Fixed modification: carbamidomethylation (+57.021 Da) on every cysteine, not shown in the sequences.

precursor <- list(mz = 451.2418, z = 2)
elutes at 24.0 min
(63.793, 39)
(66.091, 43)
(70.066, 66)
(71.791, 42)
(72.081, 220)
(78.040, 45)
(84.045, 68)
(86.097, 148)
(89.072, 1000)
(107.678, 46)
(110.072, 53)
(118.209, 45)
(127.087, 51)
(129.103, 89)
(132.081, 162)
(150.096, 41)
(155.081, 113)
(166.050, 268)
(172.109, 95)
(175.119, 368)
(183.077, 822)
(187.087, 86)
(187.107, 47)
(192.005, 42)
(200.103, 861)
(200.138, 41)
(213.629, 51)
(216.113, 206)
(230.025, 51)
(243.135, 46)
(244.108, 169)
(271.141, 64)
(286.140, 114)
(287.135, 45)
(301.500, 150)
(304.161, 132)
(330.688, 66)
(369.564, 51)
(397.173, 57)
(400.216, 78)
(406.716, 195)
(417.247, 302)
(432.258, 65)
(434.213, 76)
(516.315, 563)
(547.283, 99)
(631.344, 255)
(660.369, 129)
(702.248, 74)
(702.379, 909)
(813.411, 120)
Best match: AQADVLER, probability 0.99
Chemical formula: C37H64N12O14 | Error: +2.8 ppm | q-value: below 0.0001 | Residues whose order the peaks leave open: A1-Q2
Ions assigned: [(72.08, "immonium V"), (84.05, "immonium E-H2O"), (86.10, "immonium L/I"), (172.11, "a2"), (175.12, "y1"), (183.08, "b2-NH3"), (200.10, "b2"), (243.14, "LE internal"), (271.14, "b3"), (286.14, "ADV internal"), (287.14, "y2-NH3"), (304.16, "y2"), (400.22, "y3-NH3"), (406.72, "y7-H2O(2+)"), (417.25, "y3"), (516.32, "y4"), (631.34, "y5"), (702.38, "y6"), (813.41, "y7-NH3")]

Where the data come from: Species sampled: Streptomyces peucetius subsp. caesius. Enzyme: trypsin. The spectra come from Q Exactive HF, and fragmentation was by HCD.